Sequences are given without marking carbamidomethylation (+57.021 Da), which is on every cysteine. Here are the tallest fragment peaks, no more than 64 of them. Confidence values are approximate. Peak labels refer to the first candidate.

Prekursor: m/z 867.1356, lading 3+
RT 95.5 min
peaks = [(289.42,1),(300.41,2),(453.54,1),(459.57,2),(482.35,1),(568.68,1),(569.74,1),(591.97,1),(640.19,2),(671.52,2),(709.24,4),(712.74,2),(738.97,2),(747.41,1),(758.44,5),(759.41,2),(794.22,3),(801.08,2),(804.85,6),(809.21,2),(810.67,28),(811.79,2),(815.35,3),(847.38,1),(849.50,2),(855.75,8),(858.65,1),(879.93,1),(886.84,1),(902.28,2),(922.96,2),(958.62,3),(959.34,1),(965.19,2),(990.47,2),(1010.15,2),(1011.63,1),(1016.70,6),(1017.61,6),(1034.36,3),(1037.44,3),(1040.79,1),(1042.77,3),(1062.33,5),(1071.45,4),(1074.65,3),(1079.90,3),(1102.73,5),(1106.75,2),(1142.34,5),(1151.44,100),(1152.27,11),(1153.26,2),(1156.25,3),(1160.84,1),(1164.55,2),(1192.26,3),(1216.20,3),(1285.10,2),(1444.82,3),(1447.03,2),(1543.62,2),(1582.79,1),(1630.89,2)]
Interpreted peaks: 758.44 -> y8, 759.41 -> y8+i, 810.67 -> y23³⁺, 1016.70 -> y19²⁺, 1071.45 -> b20²⁺, 1102.73 -> y21²⁺, 1151.44 -> y22²⁺, 1156.25 -> b22²⁺
Rank 1: GLKPGDVIVEVAQEFMKSPDAVAAK
Estimated confidence: firm, 99%
Modified residues: none | Theoretical neutral mass: 2598.3727 Da | Precursor error: +4.7 ppm | Matched intensity: 53% | Bonds covered: 7 of 24 | Observed mass: 2598.385 Da

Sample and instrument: Conditions of this sample: material: root nodule bacteroids. For digestion, trypsin was used. The fragmentation method was CID, and the measurements were made on LTQ Orbitrap. Low-resolution MS/MS; allow 0.5 m/z on fragment masses.